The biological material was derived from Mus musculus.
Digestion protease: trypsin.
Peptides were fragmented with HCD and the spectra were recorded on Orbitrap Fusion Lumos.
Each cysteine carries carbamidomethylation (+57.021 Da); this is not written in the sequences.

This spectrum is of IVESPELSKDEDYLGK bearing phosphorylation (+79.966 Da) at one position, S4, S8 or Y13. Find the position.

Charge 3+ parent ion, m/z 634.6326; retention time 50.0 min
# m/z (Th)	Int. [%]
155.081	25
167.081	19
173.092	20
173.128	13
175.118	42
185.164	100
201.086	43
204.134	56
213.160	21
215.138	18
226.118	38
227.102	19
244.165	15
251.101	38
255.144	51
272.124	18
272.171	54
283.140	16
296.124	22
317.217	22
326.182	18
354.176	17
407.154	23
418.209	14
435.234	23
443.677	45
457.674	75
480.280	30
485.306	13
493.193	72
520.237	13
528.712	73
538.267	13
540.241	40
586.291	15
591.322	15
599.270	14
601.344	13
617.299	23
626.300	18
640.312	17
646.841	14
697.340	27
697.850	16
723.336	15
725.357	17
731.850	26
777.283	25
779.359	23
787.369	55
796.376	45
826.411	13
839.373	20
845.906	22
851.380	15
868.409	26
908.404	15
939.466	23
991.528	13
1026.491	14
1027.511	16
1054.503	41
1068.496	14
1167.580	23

A fit to y12^2 at 697.340, y9 at 1054.503 and y10 at 1167.580 is obtained with S4 and not with S8. Modification at S4 explains y4 at 480.280, y12^2 at 697.340 and y9 at 1054.503; modification at Y13 does not. S4 is the modified position, so the peptide reads IVES(ph)PELSKDEDYLGK.

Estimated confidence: 99%
Fragment annotation:
  185.164 a2
  204.134 y2
  213.160 b2
  317.217 y3
  480.280 y4
  640.312 y11-NH3^2
  697.340 y12^2
  731.850 y13-H3PO4^2
  796.376 y14-H3PO4^2
  839.373 y7
  845.906 y15-H3PO4^2
  1054.503 y9
  1167.580 y10